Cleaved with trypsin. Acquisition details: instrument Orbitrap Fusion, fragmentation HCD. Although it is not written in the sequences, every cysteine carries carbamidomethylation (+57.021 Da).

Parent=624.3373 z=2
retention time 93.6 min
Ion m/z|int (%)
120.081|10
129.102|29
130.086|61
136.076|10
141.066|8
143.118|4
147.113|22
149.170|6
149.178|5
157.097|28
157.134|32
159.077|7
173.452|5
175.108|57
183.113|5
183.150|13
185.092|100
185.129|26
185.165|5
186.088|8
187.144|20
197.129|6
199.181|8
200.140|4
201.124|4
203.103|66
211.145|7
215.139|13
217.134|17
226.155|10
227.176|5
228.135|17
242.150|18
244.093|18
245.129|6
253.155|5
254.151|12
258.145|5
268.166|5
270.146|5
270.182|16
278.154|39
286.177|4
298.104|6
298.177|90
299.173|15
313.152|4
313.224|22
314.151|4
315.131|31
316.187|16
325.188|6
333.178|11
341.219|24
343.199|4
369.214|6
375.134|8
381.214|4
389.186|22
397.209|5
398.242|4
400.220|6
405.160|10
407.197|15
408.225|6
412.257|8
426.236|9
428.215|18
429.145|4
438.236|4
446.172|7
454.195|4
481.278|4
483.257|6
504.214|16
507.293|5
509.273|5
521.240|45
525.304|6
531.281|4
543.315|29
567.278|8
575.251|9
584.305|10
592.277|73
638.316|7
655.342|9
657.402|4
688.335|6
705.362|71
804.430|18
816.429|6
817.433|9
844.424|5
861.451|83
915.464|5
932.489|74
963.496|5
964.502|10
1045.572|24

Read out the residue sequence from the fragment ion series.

The neutral mass calculated from the precursor m/z 624.3373 and charge 2+ is 1246.660 Da.

y ions read from the C-terminal end; the starting point is water plus a proton (19.018):
y1 147.113: +128.095 = K
y2 278.154: +131.041 = M
y3 407.197: +129.043 = E
y4 521.240: +114.043 = N
y5 592.277: +71.037 = A
y6 705.362: +113.085 = L/I
y7 804.430: +99.068 = V
y8 861.451: +57.021 = G
y9 932.489: +71.038 = A
y10 1045.572: +113.083 = L/I
What remains between the final y ion and the whole peptide (MH+)? 202.10 = a gap (could be A + M, or T + T, in either order)

Beginning at a proton (1.007), read the b ions from the N-terminus:
b2 203.103: +202.096 = a gap (could be A + M, or T + T, in either order)
b3 316.187: +113.084 = L/I
b 543.315: +227.128 = a gap (could be A + R, or L/I + N, or Q + V, in either order)

Combined: [202.096]LAGVLANEMK. These steps give only the mass of each gap. Each L may be isoleucine.

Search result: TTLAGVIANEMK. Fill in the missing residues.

202.096: TT, 202.095 by calculation
Calculated mass 1246.659 Da; observed 1246.660 Da.

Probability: 0.99
Ion assignments: 129.102 y1-H2O | 130.086 y1-NH3 | 147.113 y1 | 157.097 internal GV | 157.134 internal LA-CO | 175.108 a2 | 185.092 b2-H2O | 185.129 internal LA | 186.088 internal AN | 187.144 internal TL-CO | 197.129 internal TL-H2O | 203.103 b2 | 215.139 internal TL | 228.135 internal AGV | 242.150 internal LAG | 244.093 internal NE | 268.166 internal TLA-H2O | 270.182 internal GVI | 278.154 y2 | 286.177 internal TLA | 298.177 b3-H2O | 299.173 internal IAN | 315.131 internal ANE | 316.187 b3 | 341.219 internal LAGV | 343.199 internal TLAG | 369.214 b4-H2O | 375.134 internal NEM | 389.186 y3-H2O | 398.242 internal VIAN | 407.197 y3 | 426.236 b5-H2O | 428.215 internal IANE | 446.172 internal ANEM | 504.214 y4-NH3 | 521.240 y4 | 525.304 b6-H2O | 543.315 b6 | 575.251 y5-NH3 | 592.277 y5 | 688.335 y6-NH3 | 705.362 y6 | 804.430 y7 | 844.424 y8-NH3 | 861.451 y8 | 915.464 y9-NH3 | 932.489 y9 | 1045.572 y10